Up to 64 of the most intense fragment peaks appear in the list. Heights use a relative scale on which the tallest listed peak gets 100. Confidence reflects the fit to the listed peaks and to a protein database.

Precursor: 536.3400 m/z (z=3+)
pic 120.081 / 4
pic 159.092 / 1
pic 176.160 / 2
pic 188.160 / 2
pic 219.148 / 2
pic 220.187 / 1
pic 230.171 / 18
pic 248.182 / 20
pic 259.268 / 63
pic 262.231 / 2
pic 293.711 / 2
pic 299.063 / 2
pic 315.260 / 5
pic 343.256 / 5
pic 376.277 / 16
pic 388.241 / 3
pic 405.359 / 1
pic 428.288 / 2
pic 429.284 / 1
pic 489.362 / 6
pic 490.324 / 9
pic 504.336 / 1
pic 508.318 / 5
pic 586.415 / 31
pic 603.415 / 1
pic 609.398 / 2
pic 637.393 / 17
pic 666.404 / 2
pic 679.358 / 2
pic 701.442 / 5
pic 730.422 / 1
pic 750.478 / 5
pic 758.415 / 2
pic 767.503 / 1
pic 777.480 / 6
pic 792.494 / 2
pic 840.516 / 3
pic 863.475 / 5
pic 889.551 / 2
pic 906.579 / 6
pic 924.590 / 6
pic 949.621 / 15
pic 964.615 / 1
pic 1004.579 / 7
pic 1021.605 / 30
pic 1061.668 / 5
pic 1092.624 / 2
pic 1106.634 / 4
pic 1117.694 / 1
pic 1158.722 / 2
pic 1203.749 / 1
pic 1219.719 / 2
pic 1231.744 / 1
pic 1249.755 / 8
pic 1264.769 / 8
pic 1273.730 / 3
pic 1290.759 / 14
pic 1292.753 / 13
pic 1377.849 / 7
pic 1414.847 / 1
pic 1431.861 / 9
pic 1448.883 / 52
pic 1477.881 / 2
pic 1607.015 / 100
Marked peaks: 376.277 y(1) +K(tmt), 489.362 y(2) +L, 586.415 y(3) +P, 293.711 y(3)++, 701.442 y(4) +D, 1117.694 y(7) +FIR, 1264.769 y(8) +F, 343.256 b(1) +(tmt)-I, 490.324 b(2) +F, 637.393 b(3) +F, 750.478 b(4) +I, 906.579 b(5) +R, 1021.605 b(6) +D, 1231.744 b(8) +PL, 840.516 y(5)-NH3, 889.551 b(5)-NH3, 1004.579 b(6)-NH3, 315.260 a(1), 609.398 a(3), 1203.749 a(8), 1607.015 precursor, 120.081 imm. F, 230.171 intact tag
Candidate: (tmt)-IFFIRDPLK(tmt) - 0.99
Monoisotopic mass: 1606.0012 Da
Error: -1.9 ppm
Matched intensity: 51%
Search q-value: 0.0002
Protein match: Catalase X (katX, P94377)
Species: Bacillus subtilis
Order not shown by the fragments: none

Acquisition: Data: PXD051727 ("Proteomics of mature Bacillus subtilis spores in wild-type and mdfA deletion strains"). The material is from Bacillus subtilis PY79. Conditions of this sample: strain: PY79; material: mature spores; extract: high pH reversed-phase peptide fraction; fraction: 8. Protein digestion was performed with trypsin. The instrument used was Orbitrap Fusion.